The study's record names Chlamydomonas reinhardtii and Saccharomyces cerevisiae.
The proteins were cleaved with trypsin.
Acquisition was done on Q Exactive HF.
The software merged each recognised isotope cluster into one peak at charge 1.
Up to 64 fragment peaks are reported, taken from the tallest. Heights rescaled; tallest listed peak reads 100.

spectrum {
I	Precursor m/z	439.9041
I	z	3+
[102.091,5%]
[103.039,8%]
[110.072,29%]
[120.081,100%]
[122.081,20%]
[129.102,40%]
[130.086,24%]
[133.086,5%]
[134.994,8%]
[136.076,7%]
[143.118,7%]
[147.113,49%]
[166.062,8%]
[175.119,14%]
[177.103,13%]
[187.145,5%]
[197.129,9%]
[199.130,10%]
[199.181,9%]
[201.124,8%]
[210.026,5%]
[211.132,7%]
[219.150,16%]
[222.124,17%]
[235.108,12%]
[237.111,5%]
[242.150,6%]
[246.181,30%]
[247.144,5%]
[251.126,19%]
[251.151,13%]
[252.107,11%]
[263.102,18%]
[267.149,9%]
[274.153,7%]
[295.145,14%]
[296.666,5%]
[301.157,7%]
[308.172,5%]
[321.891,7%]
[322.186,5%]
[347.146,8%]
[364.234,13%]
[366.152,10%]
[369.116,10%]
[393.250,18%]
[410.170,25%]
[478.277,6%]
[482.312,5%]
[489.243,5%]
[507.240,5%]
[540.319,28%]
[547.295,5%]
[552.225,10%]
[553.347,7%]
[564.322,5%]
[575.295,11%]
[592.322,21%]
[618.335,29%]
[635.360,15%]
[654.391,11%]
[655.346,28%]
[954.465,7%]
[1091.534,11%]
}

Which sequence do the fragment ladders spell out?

Precursor at m/z 439.9041 and 3+, hence neutral mass 1316.690 Da.

y ladder as read from the C-terminus, with water plus a proton (19.018) as the base:
y1 147.113: +128.095 = K
y2 246.181: +99.068 = V
y3 393.250: +147.069 = F
y4 540.319: +147.069 = F
y5 655.346: +115.027 = D
y? 954.465: +299.119 = residues left unassigned
y? 1091.534: +137.069 = H
Remaining mass between the last y ion and MH+: 226.16 = possibly L/I + L/I

The b ions, taken from the N-terminus, build up from a proton (1.007):
b? 364.234: +363.227 = residues left unassigned
b? 478.277: +114.043 = N
b? 592.322: +114.045 = N

Between the cleavages of b 592.322 and y 655.346, by the precursor mass: 71.04 = A

Result: [226.16]HNNADFFVK, incomplete where a mass is shown.

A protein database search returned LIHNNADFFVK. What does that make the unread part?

226.16 Da is LI, whose residues add up to 226.168.
Peptide mass: 1316.688 Da (calculated).

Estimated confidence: high, 99%
Peak annotations: 110.072 = immonium H; 120.081 = immonium F; 129.102 = y1-H2O; 130.086 = y1-NH3; 147.113 = y1; 197.129 = y3^2; 199.181 = a2; 219.150 = internal FV-CO; 235.108 = internal DF-CO; 246.181 = y2; 247.144 = internal FV; 251.151 = internal IH; 252.107 = internal HN; 263.102 = internal DF; 267.149 = internal FF-CO; 295.145 = internal FF; 296.666 = b5^2; 364.234 = b3; 366.152 = internal HNN; 393.250 = y3; 410.170 = internal DFF; 478.277 = b4; 540.319 = y4; 564.322 = a5; 575.295 = b5-NH3; 592.322 = b5; 655.346 = y5; 954.465 = y8; 1091.534 = y9